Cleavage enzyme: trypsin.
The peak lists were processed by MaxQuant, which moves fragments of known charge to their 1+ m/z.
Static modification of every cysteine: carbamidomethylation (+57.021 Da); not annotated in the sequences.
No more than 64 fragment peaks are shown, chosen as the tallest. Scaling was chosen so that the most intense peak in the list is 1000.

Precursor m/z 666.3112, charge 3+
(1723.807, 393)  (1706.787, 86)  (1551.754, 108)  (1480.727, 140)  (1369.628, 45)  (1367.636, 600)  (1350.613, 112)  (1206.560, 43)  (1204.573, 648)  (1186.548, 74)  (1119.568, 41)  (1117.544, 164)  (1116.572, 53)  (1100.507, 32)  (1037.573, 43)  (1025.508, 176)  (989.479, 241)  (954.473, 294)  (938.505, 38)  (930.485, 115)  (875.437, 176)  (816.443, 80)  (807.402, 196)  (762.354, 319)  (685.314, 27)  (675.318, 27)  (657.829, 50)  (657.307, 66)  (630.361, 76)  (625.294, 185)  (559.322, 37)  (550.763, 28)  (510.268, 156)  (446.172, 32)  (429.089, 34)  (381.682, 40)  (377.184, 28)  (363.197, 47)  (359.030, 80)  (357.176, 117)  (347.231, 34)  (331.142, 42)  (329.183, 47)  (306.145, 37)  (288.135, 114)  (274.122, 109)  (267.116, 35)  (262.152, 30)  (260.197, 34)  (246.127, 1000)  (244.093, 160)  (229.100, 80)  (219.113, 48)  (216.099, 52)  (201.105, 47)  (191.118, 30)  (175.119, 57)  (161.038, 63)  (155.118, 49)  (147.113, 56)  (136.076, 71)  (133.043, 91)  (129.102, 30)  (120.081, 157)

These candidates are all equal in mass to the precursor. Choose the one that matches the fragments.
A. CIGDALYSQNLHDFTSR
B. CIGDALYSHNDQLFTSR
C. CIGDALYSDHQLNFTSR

A, CIGDALYSQNLHDFTSR. Tally of matched b and y ions: 18 for A, 13 for B and 13 for C.

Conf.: 0.99
What each peak is: 246.13 [a2]; 1204.57 [y10]; 1367.64 [y11]; 1723.81 [y15]; 762.35 [y6]; 989.48 [y8]; 625.29 [y5]; 875.44 [y7]; 1117.54 [y9]; 244.09 [int GDA]; 120.08 [F immonium]; 510.27 [y4]; 1480.73 [y12]; 357.18 [int IGDA]; 1350.61 [y11-NH3]; 274.12 [b2]; 1551.75 [y13]; 133.04 [a1]; 1706.79 [y15-NH3]; 1186.55 [y10-H2O]; 136.08 [Y immonium]; 175.12 [y1]; 216.10 [int SQ]; 363.20 [y3]; 331.14 [b3]; 381.68 [y6++]; 1100.51 [y9-NH3]; 446.17 [b4]; 262.15 [y2]; 550.76 [y9-NH3++]; 675.32 [y11-H2O++]